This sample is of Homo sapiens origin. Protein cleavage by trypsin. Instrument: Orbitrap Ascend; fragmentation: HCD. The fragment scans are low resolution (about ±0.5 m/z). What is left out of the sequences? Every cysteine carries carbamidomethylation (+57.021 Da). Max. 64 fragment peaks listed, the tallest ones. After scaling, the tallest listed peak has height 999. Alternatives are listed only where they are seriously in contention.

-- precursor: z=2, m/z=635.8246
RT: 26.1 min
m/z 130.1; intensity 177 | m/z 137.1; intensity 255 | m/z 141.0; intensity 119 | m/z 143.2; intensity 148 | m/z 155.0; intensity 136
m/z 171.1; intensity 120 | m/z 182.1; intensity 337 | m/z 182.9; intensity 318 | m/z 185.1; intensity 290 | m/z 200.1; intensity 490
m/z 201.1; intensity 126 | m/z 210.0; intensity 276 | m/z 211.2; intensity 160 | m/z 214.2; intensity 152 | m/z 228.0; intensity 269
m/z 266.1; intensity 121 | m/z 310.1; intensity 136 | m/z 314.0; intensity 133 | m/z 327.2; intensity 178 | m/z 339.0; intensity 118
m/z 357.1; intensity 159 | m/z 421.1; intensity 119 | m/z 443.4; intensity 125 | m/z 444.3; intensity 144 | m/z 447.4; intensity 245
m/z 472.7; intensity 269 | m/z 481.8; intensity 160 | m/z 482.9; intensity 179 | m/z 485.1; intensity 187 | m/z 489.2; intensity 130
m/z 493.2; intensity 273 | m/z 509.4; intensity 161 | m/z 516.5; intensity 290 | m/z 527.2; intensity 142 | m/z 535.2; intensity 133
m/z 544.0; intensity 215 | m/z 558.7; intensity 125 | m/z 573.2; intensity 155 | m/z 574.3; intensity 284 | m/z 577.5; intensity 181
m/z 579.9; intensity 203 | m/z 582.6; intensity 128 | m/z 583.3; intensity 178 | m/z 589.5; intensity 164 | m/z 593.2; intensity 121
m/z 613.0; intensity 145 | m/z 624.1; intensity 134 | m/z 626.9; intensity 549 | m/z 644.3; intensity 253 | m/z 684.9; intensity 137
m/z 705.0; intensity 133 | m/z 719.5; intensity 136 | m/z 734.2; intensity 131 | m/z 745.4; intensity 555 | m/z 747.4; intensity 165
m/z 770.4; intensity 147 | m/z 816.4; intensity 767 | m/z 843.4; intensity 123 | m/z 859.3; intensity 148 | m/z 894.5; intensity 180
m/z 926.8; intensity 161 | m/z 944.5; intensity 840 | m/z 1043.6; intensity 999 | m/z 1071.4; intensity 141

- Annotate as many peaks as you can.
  {"185.1": "y1 +R[+10.0083]", "444.3": "y3 +QM", "573.2": "y4 +E", "644.3": "y5 +A", "745.4": "y6 +T", "816.4": "y7 +A", "944.5": "y8 +Q", "472.7": "y8^2", "1043.6": "y9 +V", "228.0": "b2 +QV", "327.2": "b3 +V", "210.0": "b2-18", "310.1": "b3-17", "509.4": "b5-17", "200.1": "a2", "626.9": "p-18^2"}

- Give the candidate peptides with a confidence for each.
  - QVVQATAEQMR[+10.0083]: high, 99%

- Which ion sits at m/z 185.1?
  Ion: y1. m/z: 185.1. Corresponds to the last residue (R), charge 1+.